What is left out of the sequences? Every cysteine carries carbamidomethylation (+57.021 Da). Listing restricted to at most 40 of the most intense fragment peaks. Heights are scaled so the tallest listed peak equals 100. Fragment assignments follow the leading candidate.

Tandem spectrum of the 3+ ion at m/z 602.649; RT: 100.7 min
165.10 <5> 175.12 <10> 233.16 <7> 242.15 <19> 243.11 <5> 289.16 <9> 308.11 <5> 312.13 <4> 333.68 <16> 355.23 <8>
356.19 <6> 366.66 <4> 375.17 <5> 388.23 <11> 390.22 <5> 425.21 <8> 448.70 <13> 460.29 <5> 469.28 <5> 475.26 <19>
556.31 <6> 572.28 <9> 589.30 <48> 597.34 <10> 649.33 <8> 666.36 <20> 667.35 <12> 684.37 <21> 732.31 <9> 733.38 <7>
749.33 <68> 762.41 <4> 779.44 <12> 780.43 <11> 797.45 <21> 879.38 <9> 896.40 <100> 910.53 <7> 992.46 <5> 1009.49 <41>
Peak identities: y1 at 175.12, y2 at 289.16, y3 at 388.23, y4 at 475.26, y5 at 589.30, y6 at 749.33, y6++ at 375.17, y7 at 896.40, y7++ at 448.70, y8 at 1009.49, b2 at 242.15, b3 at 355.23, b4 at 469.28, b5 at 597.34, b6 at 684.37, b7 at 797.45, b8 at 910.53, y5-NH3 at 572.28, y6-NH3 at 732.31, y6-NH3++ at 366.66, y7-NH3 at 879.38, y8-NH3 at 992.46, b6-H2O at 666.36, b6-NH3 at 667.35, b7-H2O at 779.44, b7-NH3 at 780.43, int. NQ at 243.11, int. FC at 308.11, int. QIN at 356.19
What it could be:
1. LQINQSIIFCNSVNR [99%]
Formula: C77H128N24O24S
Share of listed intensity explained: 87%
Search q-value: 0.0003
Observed mass: 1804.925 Da

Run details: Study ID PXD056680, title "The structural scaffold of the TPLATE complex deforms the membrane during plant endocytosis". organism=Arabidopsis thaliana. The protease here was trypsin.